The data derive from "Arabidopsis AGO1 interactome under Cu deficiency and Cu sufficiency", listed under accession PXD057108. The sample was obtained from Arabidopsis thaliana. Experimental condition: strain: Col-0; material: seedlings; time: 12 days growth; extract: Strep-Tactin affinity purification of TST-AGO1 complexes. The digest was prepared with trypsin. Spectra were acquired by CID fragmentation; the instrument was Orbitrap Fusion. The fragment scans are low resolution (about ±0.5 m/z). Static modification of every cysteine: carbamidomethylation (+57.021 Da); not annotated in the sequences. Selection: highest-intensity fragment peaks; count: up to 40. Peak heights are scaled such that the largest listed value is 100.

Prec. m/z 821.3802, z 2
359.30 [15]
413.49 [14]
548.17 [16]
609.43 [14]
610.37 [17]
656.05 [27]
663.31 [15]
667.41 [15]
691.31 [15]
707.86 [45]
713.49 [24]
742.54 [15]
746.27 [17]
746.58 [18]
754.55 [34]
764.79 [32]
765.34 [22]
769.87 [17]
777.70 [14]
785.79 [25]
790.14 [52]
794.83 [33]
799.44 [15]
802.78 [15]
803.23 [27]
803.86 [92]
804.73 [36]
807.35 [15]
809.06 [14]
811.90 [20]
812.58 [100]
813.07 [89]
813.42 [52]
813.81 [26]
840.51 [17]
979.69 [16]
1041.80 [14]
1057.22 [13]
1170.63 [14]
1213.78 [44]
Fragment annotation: 359.30 (y3 +LAR), 609.43 (y5 +YS), 840.51 (y8 +SGS), 663.31 (y14(2+)), 812.58 (prec-H2O(2+))
Best match: SNDIGGGNSSGSYSLAR
Probability correct: 90%
Chemical formula: C65H104N22O28
Calculated mass: 1640.7390 Da
Precursor error: +4.1 ppm
Backbone bonds with an ion: 4 of 16
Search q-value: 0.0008